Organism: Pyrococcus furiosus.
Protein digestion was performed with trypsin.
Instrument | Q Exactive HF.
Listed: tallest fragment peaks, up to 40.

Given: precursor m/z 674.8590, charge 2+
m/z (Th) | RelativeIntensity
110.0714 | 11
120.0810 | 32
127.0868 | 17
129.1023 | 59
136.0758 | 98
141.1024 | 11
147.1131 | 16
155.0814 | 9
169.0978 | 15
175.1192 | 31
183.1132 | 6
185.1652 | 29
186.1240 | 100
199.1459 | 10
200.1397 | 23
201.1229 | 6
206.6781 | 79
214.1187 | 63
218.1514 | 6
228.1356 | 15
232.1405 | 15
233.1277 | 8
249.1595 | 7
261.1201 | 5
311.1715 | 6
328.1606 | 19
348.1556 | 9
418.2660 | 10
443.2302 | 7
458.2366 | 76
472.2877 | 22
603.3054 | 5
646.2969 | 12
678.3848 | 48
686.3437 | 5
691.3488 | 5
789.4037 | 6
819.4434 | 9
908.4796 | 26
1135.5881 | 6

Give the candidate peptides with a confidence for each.
NVNITEPYSLAK
Confidence: near certain

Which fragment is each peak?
{"147.1131": "y1", "218.1514": "y2", "418.2660": "y4", "678.3848": "y6", "908.4796": "y8", "1135.5881": "y10", "214.1187": "b2", "328.1606": "b3", "129.1023": "y1-H2O", "200.1397": "y2-H2O", "201.1229": "y2-NH3", "789.4037": "y7-H2O", "186.1240": "a2", "228.1356": "int NI", "348.1556": "int PYS", "136.0758": "imm Y"}

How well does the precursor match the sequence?
The theoretical value, m/z 674.8590, yields a relative error of 0.0 ppm.